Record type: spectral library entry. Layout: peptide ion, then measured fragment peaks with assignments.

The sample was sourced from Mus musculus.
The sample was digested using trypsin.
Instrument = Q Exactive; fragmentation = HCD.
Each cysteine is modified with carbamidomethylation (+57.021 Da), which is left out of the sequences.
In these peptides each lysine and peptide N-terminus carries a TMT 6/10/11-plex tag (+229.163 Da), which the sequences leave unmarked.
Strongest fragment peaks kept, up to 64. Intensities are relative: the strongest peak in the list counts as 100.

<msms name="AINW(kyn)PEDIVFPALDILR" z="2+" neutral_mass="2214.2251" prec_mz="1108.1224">
<masses>112.087 115.087 116.071 120.081 141.102 146.060 156.113 158.092 169.097 173.150 174.055 175.119 175.156 176.160 186.153 188.160 199.108 199.181 201.123 227.103 227.175 229.118 230.170 271.176 273.212 282.181 288.203 300.204 301.207 342.129 342.202 386.296 397.208 401.287 414.291 427.219 431.318 455.213 482.299 483.313 500.340 510.292 516.314 527.352 528.334 530.269 544.278 544.359 545.361 718.408 780.462 797.488 944.568 1042.509 1043.622 1059.531 1156.709 1172.617 1271.709 1419.753 1497.828 1498.834 1670.879 1802.947</masses>
<heights>2 2 4 3 5 5 4 5 9 2 9 37 2 4 6 10 3 4 4 4 2 2 95 5 43 4 4 2 100 15 2 20 19 40 42 3 2 3 3 2 6 4 5 8 29 3 3 2 72 32 2 14 6 2 6 17 16 5 5 2 12 16 4 3</heights>
<label>"imm R-NH3" "" "" "imm F" "PA-CO internal" "" "" "y1-NH3" "PA internal" "" "" "y1" "" "" "" "" "PE-CO internal" "IL-CO internal" "DI-CO internal" "PE internal" "IL internal" "DI internal" "cleaved tag" "y2-NH3" "a1" "PAL internal" "y2" "" "b1" "PED internal" "LDI internal" "a2" "PALD internal" "y3" "b2" "" "" "PEDI internal" "" "" "a3" "PALDI internal" "y4" "" "b3" "" "" "" "" "b4" "y7-NH3" "y7" "" "b7-NH3" "y9" "b7" "y10" "b8" "" "" "y13" "y13 isotope" "y14-NH3" ""</label>
</msms>
Match probability: 90%